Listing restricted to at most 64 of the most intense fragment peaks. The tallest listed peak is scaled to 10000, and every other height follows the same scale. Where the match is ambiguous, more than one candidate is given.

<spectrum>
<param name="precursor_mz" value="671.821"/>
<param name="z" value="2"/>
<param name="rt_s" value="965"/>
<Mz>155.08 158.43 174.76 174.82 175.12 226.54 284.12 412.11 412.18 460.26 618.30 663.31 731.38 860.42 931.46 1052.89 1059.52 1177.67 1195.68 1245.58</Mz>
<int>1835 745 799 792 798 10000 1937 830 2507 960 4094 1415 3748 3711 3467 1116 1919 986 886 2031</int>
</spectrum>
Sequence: PGEQAEIGNANSR - 99%
Theoretical neutral mass: 1341.6273 Da | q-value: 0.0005 | Neutral mass: 1341.627 Da | Peptide ends: one end was not made by the enzyme | Order not shown by the fragments: G8-S12
Ion assignments: 155.08 (b2) | 175.12 (y1) | 284.12 (b3) | 412.18 (b4) | 618.30 (y6) | 663.31 (p-17(2+)) | 731.38 (y7) | 860.42 (y8) | 931.46 (y9) | 1059.52 (y10) | 1245.58 (y12)

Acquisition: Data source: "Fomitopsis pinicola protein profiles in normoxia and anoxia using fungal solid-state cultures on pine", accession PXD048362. Organism of origin: Fomitopsis pinicola. Proteins were proteolysed with trypsin. The peptides were measured on Orbitrap Exploris 480.